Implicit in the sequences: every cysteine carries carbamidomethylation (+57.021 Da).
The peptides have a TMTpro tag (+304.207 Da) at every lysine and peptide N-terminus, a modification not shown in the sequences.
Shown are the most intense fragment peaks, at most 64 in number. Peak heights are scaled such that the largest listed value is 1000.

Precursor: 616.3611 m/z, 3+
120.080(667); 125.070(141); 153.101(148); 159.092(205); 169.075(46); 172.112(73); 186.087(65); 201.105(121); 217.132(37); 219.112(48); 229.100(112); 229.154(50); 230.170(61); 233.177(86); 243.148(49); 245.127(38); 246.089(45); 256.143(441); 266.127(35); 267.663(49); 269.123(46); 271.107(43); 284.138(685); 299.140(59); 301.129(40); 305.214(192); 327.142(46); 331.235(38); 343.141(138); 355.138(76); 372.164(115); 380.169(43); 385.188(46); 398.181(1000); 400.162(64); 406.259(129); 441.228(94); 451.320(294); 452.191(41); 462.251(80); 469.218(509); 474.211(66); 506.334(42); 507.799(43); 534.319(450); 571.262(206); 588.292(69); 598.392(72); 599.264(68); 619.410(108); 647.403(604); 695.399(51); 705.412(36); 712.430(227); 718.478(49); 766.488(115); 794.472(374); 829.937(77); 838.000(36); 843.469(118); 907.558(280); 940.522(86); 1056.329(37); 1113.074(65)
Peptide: TQIFLPMNFK
Est. probability: 99%
Other possibilities: none found
Modifications: only the fixed ones | Theoretical neutral mass: 1846.0672 Da | Precursor mass error: -3.1 ppm | Bond coverage: 9 of 9 | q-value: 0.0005 | Protein's organism: Homo sapiens | Measured neutral mass: 1846.061 Da | Order not fixed by the main ion series: none
Ion assignments: 120.080 Imm-F, 305.214 cleaved tag, 343.141 internal PMN, 406.259 b1, 451.320 y1, 462.251 y5-NH3++, 534.319 b2, 598.392 y2, 619.410 a3, 647.403 b3, 695.399 y3-NH3, 712.430 y3, 794.472 b4, 843.469 y4, 907.558 b5, 940.522 y5

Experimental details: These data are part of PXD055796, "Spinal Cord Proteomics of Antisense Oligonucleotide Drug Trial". The specimen is from Homo sapiens. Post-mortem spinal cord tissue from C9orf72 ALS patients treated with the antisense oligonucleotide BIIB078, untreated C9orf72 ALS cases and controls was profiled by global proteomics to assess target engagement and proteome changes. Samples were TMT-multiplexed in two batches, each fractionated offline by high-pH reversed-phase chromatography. Experimental condition: run type: fraction series; material: spinal cord tissue; extract: high-pH reversed-phase peptide fraction; fraction: 49. The proteins had been digested by trypsin. The peptide ions were fragmented by HCD; the mass spectrometer was Orbitrap Astral.